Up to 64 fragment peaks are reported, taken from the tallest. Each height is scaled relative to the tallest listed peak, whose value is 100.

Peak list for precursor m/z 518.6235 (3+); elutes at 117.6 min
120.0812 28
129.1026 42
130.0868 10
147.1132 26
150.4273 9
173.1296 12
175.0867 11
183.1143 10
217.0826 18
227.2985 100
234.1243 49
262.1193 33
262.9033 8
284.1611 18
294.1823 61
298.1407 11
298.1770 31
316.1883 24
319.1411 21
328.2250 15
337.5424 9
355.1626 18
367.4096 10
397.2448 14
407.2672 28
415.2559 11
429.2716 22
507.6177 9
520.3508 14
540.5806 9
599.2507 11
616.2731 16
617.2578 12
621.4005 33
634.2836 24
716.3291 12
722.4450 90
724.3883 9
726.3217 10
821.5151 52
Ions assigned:
* 147.1132 = y1
* 294.1823 = y2
* 407.2672 = y3
* 520.3508 = y4
* 621.4005 = y5
* 722.4450 = y6
* 821.5151 = y7
* 262.1193 = b2
* 319.1411 = b3
* 634.2836 = b6
* 129.1026 = y1-18
* 130.0868 = y1-17
* 616.2731 = b6-18
* 617.2578 = b6-17
* 716.3291 = b7-17
* 234.1243 = a2
* 217.0826 = internal-DT
* 298.1770 = internal-TTL-18
* 316.1883 = internal-TTL
* 328.2250 = internal-TLI
* 415.2559 = internal-VTTL
* 429.2716 = internal-TTLI
* 120.0812 = Imm-F
Proposed peptide: NFGVDTVVTTLIFK
Certainty: 99%
Other contenders: nothing close
Modified residues: none
Chemical formula: C73H116N16O21
Monoisotopic mass: 1552.8501 Da
Bond coverage: 10 of 13
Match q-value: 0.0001
Observed mass: 1552.849 Da

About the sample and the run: The analysed material came from Arabidopsis thaliana. Conditions of this sample: strain: Col-0; material: seedlings, 7-day-old; extract: streptavidin pull-down of biotinylated proteins, on-bead trypsin digest. Digestion of the proteins employed trypsin. The peptide ions were fragmented by HCD; the mass spectrometer was Orbitrap Exploris 480.